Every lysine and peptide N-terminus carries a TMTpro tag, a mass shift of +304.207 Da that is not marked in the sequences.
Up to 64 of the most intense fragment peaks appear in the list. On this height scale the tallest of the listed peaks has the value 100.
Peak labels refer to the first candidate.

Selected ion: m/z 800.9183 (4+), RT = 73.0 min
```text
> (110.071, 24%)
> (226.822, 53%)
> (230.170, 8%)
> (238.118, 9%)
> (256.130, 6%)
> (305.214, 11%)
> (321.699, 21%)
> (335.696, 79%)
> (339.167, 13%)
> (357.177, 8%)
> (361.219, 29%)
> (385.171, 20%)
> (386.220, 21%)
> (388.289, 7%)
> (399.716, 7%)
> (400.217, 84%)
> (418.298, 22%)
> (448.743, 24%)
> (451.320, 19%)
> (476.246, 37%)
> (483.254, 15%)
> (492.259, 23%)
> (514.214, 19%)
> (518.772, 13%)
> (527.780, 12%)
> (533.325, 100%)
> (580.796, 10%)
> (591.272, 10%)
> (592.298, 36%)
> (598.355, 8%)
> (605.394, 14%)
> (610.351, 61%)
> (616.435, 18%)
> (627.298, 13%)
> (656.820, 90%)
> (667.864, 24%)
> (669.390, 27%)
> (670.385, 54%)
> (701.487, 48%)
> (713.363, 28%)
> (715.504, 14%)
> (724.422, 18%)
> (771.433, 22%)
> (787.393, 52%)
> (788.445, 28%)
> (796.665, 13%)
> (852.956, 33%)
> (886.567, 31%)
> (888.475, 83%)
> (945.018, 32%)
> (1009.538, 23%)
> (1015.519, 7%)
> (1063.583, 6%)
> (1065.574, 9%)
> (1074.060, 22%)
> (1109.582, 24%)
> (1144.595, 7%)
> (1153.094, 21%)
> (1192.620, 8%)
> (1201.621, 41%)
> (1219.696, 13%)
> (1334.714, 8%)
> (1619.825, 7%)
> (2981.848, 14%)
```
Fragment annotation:
361.219: y3
476.246: y4
591.272: y5
787.393: y7
1219.696: y8
610.351: y8^2
1334.714: y9
667.864: y9^2
852.956: y12^2
888.475: y13^2
945.018: y14^2
1009.538: y15^2
1074.060: y16^2
1109.582: y17^2
1153.094: y18^2
1201.621: y19^2
418.298: b1
533.325: b2
670.385: b3
335.696: b3^2
400.217: b4^2
448.743: b5^2
492.259: b6^2
527.780: b7^2
592.298: b8^2
656.820: b9^2
713.363: b10^2
1192.620: y19-18^2
483.254: b6-18^2
518.772: b7-18^2
796.665: precursor-17^4
238.118: internal PSA-18
256.130: internal PSA
357.177: internal QLD
385.171: internal EPSA
514.214: internal PSAEE
627.298: internal PSAEEI
110.071: Imm-H
305.214: intact tag
Peptide call: LDHEPSAEEIAEQLDKPVDDVSR (99%)
Mods: only the fixed ones | Calculated mass: 3199.6494 Da | Precursor mass error: -1.7 ppm | Share of listed intensity explained: 74% | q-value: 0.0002 | Neutral mass: 3199.644 Da | Residues whose order the peaks leave open: E12-L14, P17-V18, V21-R23

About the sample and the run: The proteins were cleaved with trypsin. These spectra were measured on Orbitrap Fusion Lumos.